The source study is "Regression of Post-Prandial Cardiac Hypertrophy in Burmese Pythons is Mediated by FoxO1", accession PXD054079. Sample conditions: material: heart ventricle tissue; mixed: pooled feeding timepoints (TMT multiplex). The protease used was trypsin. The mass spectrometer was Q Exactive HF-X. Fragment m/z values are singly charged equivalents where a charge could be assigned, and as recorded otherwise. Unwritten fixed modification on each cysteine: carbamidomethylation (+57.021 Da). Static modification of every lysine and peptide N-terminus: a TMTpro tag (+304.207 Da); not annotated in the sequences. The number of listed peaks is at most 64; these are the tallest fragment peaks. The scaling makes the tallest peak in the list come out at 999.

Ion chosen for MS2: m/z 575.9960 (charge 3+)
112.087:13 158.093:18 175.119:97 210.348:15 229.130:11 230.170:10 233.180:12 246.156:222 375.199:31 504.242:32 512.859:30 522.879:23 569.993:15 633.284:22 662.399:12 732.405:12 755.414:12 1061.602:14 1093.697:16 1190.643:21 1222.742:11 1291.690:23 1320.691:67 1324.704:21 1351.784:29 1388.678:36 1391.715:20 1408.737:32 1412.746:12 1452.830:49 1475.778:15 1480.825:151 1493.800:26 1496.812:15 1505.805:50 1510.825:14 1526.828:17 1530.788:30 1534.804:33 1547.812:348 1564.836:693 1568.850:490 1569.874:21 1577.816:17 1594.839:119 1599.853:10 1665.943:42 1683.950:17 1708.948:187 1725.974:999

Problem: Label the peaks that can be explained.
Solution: 112.09 -> imm(R-17), 158.09 -> y1-17, 175.12 -> y1, 229.13 -> y2-17, 246.16 -> y2, 375.20 -> y3, 504.24 -> y4, 569.99 -> prec-18^3+, 633.28 -> y5, 732.41 -> b7-17^2+, 1093.70 -> b4, 1222.74 -> b5, 1351.78 -> b6, 1452.83 -> a7, 1480.83 -> b7, 1725.97 -> prec

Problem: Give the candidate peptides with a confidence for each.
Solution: ARKEEEEAR
Estimated probability: 0.99
Other possibilities: none

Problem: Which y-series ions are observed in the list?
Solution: y1, y2, y3, y4 and y5.